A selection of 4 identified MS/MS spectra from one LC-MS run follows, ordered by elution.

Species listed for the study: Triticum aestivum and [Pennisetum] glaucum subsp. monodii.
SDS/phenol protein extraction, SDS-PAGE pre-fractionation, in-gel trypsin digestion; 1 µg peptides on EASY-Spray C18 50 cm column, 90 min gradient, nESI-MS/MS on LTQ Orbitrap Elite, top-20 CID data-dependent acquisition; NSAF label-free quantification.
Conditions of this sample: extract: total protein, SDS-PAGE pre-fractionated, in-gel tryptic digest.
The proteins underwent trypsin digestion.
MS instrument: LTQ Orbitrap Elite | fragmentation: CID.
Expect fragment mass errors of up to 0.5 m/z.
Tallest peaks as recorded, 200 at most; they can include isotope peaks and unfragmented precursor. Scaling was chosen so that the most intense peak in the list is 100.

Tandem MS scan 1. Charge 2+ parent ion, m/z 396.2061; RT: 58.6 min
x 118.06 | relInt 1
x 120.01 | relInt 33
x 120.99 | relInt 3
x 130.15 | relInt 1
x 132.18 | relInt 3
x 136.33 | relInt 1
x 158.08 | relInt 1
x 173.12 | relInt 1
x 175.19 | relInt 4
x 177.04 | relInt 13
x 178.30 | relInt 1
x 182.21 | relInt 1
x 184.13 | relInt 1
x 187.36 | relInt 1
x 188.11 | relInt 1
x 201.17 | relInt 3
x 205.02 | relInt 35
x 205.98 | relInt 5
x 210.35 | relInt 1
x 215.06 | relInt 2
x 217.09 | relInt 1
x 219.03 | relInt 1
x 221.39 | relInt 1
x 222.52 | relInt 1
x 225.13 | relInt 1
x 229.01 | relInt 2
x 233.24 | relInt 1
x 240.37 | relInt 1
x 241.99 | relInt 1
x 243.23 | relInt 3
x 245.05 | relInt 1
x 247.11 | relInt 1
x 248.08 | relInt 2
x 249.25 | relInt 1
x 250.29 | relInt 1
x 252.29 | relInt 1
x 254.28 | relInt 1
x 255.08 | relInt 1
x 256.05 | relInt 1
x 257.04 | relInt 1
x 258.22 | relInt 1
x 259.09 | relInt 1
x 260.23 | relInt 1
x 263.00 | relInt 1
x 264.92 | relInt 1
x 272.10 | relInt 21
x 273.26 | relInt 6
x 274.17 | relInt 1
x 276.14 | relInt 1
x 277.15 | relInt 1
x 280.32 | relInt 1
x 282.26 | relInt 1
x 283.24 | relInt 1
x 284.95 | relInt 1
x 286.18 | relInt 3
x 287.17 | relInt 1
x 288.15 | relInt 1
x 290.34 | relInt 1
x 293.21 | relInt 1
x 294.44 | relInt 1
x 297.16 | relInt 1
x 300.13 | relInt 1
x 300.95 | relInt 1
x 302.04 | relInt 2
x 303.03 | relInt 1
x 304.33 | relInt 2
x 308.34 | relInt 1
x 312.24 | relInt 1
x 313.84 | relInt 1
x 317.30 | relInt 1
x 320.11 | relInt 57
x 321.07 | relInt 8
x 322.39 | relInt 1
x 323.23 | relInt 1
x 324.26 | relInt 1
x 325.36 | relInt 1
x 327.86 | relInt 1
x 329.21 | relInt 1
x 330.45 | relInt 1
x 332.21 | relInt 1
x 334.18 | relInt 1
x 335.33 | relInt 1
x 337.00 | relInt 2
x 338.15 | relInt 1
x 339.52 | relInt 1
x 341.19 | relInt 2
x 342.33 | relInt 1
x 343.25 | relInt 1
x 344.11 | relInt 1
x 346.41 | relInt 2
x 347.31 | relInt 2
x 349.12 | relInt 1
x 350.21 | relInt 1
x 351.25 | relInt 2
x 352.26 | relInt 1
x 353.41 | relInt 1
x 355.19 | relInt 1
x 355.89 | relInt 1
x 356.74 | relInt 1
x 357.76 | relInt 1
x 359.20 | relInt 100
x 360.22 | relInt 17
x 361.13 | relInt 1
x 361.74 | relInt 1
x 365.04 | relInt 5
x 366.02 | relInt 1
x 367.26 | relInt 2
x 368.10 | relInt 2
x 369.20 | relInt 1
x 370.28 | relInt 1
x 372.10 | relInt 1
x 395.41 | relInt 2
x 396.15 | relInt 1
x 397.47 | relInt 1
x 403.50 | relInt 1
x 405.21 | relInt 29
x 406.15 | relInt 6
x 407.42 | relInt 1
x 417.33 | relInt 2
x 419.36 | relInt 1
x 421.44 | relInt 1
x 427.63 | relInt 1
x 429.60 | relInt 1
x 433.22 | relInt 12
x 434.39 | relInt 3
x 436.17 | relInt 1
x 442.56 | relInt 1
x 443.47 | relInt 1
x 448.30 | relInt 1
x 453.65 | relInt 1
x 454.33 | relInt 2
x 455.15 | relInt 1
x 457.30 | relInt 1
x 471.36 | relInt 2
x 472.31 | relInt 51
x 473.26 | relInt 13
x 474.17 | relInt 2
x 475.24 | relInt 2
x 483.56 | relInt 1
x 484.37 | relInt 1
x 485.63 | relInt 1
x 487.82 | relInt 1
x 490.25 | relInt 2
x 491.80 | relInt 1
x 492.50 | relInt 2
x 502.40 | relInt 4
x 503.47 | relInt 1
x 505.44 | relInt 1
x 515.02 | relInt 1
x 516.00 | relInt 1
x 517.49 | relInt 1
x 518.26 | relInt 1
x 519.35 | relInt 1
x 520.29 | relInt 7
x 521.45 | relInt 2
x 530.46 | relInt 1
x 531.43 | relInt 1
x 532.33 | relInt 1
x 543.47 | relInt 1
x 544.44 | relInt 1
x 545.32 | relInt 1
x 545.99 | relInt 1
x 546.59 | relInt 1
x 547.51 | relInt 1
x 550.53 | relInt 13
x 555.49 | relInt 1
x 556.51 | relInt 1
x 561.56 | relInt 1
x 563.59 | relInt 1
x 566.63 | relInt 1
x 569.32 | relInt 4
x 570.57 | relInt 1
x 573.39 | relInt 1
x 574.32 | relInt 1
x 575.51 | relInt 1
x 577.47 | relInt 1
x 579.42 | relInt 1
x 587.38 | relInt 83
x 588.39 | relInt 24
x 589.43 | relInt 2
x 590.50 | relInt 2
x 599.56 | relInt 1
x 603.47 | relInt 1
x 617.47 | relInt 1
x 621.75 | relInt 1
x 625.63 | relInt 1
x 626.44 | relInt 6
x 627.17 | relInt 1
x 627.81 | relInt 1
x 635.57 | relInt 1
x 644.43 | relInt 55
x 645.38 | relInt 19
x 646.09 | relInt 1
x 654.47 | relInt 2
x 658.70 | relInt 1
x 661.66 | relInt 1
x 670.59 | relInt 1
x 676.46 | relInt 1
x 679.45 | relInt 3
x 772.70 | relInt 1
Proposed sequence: FGDLSPR (confidence 99%)
Monoisotopic mass: 790.3974 Da | Cleavages seen: 6 of 6
Identified fragments: y1+ 175.19 | a2+ 177.04 | b2+ 205.02 | y2+ 272.10 | b3+ 320.11 | y3-H2O+ 341.19 | y3+ 359.20 | y3+ iso1 360.22 | a4+ 405.21 | b4+ 433.22 | b4+ iso1 434.39 | y4-H2O+ 454.33 | y4+ 472.31 | y4+ iso1 473.26 | b5+ 520.29 | b5+ iso1 521.45 | y5-H2O+ 569.32 | y5+ 587.38 | y5+ iso1 588.39 | y6-H2O+ 626.44 | y6+ 644.43 | y6+ iso1 645.38

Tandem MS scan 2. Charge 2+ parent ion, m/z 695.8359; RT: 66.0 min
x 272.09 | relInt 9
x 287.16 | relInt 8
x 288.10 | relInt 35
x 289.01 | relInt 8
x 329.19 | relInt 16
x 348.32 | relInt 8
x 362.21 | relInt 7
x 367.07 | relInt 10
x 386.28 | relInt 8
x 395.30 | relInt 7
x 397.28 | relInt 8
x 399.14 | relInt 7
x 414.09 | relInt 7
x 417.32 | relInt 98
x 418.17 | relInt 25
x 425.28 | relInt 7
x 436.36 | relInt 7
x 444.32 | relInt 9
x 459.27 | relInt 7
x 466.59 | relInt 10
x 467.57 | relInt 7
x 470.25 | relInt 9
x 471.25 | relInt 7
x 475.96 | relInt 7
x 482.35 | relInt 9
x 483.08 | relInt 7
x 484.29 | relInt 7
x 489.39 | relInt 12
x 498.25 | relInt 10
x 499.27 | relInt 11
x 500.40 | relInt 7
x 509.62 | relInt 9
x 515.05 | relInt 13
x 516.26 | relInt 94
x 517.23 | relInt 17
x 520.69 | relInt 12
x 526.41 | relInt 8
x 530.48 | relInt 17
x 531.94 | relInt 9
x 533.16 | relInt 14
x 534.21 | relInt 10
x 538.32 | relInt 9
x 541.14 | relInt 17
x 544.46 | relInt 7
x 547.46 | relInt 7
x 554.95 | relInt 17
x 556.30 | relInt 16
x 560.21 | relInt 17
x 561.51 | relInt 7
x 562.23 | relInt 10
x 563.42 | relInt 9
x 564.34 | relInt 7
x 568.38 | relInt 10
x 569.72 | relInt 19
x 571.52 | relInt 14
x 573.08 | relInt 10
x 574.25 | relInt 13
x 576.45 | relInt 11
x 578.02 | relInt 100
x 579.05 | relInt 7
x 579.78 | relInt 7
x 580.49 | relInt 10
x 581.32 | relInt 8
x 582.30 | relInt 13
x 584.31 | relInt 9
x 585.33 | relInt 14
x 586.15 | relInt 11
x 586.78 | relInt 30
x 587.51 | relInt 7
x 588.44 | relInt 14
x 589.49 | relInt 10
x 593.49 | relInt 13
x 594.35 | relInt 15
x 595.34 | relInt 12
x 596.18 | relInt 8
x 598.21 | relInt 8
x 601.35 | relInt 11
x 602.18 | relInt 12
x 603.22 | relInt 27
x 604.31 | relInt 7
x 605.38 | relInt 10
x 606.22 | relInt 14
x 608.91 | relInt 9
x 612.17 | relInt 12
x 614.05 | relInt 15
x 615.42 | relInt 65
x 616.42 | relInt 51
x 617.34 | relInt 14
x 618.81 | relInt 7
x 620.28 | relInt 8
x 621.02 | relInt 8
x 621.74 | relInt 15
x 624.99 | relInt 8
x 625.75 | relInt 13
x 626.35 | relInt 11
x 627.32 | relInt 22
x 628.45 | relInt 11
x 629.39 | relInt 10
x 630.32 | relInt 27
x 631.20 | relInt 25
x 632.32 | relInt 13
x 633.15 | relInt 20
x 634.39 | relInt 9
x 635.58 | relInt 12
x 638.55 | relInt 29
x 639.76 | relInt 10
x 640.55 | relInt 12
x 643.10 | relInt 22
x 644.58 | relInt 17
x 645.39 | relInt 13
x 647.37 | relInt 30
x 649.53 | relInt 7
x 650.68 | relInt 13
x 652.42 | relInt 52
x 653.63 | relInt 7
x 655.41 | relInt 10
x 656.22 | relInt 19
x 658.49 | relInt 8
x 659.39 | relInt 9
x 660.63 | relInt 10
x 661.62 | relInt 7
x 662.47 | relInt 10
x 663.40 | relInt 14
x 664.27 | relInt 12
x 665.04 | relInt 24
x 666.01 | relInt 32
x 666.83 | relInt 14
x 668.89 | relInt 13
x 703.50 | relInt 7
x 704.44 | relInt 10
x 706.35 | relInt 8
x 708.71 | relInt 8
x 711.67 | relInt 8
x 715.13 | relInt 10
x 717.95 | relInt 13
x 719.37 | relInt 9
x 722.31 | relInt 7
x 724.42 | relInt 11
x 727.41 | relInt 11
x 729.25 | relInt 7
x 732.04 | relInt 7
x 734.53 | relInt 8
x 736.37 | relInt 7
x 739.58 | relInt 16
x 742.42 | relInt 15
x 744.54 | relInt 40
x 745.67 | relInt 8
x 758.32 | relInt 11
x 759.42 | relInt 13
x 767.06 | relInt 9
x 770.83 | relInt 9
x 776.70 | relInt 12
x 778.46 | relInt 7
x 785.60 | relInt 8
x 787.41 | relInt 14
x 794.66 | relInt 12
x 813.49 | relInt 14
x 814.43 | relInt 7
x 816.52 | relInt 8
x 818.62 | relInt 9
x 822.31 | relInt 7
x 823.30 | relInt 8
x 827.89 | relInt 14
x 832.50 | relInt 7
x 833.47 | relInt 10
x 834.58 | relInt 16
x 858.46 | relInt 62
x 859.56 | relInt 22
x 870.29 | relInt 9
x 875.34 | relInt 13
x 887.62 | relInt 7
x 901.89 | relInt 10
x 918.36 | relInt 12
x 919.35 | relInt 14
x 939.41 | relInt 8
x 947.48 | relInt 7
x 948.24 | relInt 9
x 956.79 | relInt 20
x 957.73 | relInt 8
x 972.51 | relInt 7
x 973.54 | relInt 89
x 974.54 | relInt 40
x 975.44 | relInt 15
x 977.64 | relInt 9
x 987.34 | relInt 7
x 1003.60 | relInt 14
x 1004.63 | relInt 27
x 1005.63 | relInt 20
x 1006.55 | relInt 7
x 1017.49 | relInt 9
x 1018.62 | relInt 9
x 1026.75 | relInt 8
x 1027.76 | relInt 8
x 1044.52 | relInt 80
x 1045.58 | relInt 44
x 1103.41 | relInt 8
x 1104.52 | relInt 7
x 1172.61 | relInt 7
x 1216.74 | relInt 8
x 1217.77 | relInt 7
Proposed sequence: MSQADNEVVELR (confidence 99%)
Monoisotopic mass: 1389.6558 Da | Cleavages seen: 9 of 11
Identified fragments: y2+ 288.10 | b3-H2O+ 329.19 | y3+ 417.32 | b4+ 418.17 | y4-NH3+ 499.27 | y4+ 516.26 | y4+ iso1 517.23 | b5+ 533.16 | y10++ 586.78 | y5+ 615.42 | b6+ 647.37 | y6+ 744.54 | y6+ iso1 745.67 | b7-H2O+ 758.32 | y7+ 858.46 | y7+ iso1 859.56 | b8+ 875.34 | y8+ 973.54 | y9+ 1044.52 | y9+ iso1 1045.58 | b10+ 1103.41 | b10+ iso1 1104.52 | y10+ 1172.61

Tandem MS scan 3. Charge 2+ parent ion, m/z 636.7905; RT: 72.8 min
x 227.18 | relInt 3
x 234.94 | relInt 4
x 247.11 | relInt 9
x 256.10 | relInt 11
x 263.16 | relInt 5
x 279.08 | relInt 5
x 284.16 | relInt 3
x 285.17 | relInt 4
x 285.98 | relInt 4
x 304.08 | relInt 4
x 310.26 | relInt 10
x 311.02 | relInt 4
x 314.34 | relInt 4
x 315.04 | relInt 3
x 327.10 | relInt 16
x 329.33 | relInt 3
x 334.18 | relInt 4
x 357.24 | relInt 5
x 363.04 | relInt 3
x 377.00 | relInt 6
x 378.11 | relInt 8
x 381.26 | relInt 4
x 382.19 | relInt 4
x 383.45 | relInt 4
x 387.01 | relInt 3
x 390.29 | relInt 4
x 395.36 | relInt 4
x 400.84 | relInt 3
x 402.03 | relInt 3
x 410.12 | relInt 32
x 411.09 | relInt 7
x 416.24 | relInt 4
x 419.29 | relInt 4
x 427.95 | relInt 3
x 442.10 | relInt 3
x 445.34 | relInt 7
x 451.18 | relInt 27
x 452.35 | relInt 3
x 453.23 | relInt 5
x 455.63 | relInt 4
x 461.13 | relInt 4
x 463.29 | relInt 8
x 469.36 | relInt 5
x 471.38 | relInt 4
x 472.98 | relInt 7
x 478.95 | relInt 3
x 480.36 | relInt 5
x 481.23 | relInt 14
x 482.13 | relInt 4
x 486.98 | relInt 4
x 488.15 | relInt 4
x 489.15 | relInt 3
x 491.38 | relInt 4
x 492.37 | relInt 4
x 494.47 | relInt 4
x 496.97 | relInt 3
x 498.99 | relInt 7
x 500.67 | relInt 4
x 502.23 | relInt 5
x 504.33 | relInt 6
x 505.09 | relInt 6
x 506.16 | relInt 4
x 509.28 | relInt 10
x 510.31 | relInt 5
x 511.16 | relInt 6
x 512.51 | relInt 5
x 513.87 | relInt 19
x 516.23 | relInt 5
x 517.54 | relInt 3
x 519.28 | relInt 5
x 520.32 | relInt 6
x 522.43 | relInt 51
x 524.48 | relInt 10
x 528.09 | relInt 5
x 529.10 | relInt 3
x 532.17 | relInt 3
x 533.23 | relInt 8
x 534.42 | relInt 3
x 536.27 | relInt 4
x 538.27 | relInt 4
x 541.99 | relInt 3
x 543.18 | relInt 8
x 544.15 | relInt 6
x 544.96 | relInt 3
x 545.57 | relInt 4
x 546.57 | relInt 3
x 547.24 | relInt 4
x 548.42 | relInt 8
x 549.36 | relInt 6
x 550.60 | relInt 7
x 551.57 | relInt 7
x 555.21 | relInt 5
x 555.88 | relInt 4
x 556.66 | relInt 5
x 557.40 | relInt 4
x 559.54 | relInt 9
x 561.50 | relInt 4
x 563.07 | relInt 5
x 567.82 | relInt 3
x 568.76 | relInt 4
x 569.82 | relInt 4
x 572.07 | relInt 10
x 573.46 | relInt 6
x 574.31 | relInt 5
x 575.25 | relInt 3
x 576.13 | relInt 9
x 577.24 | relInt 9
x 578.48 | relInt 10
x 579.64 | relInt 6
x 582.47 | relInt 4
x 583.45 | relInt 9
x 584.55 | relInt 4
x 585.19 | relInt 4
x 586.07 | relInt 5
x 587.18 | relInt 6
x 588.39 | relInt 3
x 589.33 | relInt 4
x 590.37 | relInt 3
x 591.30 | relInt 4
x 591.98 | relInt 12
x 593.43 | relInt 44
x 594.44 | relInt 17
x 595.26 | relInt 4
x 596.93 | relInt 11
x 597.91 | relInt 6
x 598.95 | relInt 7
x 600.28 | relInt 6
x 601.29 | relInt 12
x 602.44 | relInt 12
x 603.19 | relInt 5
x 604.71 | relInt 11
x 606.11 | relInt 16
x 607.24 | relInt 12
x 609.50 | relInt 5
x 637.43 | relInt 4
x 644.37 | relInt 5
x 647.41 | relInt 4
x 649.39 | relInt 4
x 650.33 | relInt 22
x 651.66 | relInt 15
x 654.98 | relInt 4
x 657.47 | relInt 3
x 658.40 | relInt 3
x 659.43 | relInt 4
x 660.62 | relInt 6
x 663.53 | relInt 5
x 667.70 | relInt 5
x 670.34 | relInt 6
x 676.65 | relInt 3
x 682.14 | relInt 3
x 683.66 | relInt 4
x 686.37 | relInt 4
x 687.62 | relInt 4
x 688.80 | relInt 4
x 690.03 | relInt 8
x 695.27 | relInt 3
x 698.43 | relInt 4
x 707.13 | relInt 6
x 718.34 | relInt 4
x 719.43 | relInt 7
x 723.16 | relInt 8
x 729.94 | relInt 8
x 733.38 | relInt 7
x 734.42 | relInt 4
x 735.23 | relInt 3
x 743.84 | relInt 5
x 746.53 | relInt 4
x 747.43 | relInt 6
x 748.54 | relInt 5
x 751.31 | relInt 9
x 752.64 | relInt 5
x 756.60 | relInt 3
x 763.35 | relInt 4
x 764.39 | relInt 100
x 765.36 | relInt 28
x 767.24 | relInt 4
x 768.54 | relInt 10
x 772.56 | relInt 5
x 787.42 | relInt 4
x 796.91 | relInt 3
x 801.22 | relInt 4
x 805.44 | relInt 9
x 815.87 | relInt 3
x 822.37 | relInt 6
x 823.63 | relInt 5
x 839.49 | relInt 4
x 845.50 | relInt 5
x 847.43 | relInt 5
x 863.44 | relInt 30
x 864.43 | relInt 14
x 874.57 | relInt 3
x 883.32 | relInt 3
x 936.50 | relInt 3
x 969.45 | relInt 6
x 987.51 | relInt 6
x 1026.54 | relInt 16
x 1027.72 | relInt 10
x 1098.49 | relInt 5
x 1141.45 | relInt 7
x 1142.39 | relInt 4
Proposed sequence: MDYVNQAFER (confidence 99%)
Monoisotopic mass: 1271.5605 Da | Cleavages seen: 8 of 9
Identified fragments: b2+ 247.11 | b3+ 410.12 | b3+ iso1 411.09 | y3+ 451.18 | y3+ iso1 452.35 | a4+ 481.23 | b4+ 509.28 | y8++ 513.87 | y4+ 522.43 | y5+ 650.33 | b6+ 751.31 | y6+ 764.39 | y6+ iso1 765.36 | b7+ 822.37 | y7+ 863.44 | y7+ iso1 864.43 | b8+ 969.45 | y8+ 1026.54 | y8+ iso1 1027.72 | b9+ 1098.49

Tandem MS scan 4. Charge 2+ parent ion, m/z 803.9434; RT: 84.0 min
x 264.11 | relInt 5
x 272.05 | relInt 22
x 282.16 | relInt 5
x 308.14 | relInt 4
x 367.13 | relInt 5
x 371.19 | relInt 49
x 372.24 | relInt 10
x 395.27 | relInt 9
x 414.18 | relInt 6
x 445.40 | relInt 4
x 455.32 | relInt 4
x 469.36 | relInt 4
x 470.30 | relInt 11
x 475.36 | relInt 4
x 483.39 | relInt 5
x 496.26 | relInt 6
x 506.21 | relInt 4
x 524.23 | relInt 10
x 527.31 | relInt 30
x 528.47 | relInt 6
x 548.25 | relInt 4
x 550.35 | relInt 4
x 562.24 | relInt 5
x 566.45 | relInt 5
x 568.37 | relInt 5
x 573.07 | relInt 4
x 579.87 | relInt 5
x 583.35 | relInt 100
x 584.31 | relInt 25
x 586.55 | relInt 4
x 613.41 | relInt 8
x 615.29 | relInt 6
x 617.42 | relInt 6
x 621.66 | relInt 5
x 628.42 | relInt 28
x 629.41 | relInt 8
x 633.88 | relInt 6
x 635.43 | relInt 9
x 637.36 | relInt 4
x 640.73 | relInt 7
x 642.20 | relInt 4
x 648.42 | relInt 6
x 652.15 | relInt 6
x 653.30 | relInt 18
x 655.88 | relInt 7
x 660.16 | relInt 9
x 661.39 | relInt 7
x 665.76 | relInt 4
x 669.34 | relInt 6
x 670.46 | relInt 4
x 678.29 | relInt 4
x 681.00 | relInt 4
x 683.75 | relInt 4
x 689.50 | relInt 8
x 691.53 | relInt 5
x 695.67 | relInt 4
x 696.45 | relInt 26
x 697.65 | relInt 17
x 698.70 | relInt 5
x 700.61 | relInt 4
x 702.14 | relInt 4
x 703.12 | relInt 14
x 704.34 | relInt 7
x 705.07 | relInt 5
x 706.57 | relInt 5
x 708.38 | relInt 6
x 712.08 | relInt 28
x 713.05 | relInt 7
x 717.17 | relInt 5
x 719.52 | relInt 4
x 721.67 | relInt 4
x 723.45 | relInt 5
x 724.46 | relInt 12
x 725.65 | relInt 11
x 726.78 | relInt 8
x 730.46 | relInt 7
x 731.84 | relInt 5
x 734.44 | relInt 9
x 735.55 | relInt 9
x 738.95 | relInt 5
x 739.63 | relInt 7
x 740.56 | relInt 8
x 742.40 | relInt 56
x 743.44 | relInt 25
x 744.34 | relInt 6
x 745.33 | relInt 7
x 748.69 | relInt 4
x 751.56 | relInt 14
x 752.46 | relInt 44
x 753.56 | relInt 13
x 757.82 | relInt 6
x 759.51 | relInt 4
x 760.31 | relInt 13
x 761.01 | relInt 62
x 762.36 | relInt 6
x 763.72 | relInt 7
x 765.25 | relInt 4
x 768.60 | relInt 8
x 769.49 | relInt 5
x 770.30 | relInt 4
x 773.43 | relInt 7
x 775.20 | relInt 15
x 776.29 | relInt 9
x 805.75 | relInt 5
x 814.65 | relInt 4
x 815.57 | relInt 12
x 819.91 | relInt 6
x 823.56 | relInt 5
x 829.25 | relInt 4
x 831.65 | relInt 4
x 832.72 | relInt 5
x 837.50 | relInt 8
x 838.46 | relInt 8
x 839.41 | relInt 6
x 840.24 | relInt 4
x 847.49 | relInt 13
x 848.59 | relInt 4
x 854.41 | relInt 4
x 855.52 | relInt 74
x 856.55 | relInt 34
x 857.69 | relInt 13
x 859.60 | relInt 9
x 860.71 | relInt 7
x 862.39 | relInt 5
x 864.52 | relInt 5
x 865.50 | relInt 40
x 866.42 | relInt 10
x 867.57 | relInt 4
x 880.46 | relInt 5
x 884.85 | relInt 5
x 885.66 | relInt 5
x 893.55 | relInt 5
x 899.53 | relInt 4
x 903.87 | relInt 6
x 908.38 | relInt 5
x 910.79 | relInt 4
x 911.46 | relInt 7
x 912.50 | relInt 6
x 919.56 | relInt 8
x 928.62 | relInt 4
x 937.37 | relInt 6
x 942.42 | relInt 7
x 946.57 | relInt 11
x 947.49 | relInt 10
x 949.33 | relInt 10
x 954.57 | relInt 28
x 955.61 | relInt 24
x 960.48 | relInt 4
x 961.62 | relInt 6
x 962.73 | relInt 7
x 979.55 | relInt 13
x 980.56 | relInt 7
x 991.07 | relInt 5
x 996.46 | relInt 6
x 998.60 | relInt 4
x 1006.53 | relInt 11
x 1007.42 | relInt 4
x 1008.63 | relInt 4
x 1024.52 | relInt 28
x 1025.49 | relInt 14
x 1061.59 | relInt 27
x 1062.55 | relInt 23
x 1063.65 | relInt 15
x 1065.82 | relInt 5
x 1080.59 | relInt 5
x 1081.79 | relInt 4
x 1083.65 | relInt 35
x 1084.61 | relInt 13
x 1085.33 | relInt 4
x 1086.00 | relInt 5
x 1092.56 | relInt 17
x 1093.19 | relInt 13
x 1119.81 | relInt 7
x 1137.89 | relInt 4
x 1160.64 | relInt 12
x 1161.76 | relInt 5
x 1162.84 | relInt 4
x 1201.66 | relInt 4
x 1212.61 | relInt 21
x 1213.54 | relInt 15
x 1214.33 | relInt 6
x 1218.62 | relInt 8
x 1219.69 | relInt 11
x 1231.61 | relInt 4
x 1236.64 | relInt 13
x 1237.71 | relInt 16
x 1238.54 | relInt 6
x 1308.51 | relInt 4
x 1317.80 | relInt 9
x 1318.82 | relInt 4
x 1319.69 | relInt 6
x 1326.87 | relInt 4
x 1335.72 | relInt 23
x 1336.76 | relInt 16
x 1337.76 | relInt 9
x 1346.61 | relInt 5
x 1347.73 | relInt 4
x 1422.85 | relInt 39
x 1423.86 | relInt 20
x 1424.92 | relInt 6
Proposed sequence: SPPIEEVINTGVVPR (confidence 99%)
Monoisotopic mass: 1605.8726 Da | Cleavages seen: 12 of 14
Identified fragments: b3-H2O+ 264.11 | y2+ 272.05 | b3+ 282.16 | y3+ 371.19 | y3+ iso1 372.24 | b4+ 395.27 | y4+ 470.30 | a5+ 496.26 | b5+ 524.23 | y5+ 527.31 | y5+ iso1 528.47 | y6+ 628.42 | y6+ iso1 629.41 | b6+ 653.30 | y13++ 712.08 | y7-H2O+ 724.46 | b7-H2O+ 734.44 | y7+ 742.40 | y7+ iso1 743.44 | b7+ 752.46 | b7+ iso1 753.56 | b8-H2O+ 847.49 | b8-H2O+ iso1 848.59 | y8+ 855.52 | y8+ iso1 856.55 | b8+ 865.50 | b8+ iso1 866.42 | y9+ 954.57 | b9+ 979.55 | b9+ iso1 980.56 | b10+ 1080.59 | y10+ 1083.65 | y10+ iso1 1084.61 | y11+ 1212.61 | y11+ iso1 1213.54 | b12-H2O+ 1218.62 | b12-NH3+ 1219.69 | b12+ 1236.64 | b13-H2O+ 1317.80 | b13-H2O+ iso1 1318.82 | b13+ 1335.72 | b13+ iso1 1336.76 | y13+ 1422.85 | y13+ iso1 1423.86